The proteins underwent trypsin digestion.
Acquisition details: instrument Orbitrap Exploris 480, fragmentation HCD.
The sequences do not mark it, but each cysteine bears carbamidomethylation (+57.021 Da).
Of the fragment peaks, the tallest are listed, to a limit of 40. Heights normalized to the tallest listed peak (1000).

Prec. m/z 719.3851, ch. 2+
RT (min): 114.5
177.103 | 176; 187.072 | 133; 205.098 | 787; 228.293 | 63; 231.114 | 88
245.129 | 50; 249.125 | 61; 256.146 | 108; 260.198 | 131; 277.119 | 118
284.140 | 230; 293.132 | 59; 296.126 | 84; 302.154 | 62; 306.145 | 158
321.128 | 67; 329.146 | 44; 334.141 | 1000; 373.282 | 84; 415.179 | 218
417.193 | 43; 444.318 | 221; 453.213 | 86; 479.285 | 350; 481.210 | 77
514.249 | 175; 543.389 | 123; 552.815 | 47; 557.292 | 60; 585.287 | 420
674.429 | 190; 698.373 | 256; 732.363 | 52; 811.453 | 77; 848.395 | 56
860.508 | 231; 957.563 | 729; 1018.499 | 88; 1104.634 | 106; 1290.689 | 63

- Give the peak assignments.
  260.198 -> y2 +LK, 373.282 -> y3 +I, 444.318 -> y4 +A, 543.389 -> y5 +V, 674.429 -> y6 +M, 860.508 -> y7 +W, 957.563 -> y8 +P, 479.285 -> y8^2+, 1104.634 -> y9 +F, 552.815 -> y9^2+, 1290.689 -> y11 +GE, 205.098 -> b2 +FG, 334.141 -> b3 +E, 481.210 -> b4 +F, 177.103 -> a2, 306.145 -> a3, 453.213 -> a4, 187.072 -> internal GE, 245.129 -> internal FP, 249.125 -> internal EF-CO, 256.146 -> internal PW-CO, 277.119 -> internal EF, 284.140 -> internal PW, 302.154 -> internal MVA, 415.179 -> internal PWM, 514.249 -> internal PWMV, 585.287 -> internal PWMVA, 698.373 -> internal PWMVAI

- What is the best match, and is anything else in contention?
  {"FGEFPWMVAILK": "near certain"}

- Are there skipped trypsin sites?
  Count: 0.

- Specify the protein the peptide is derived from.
  Phenoloxidase-activating factor 2 (SPH1, Q8I9N4), residues 163 to 174.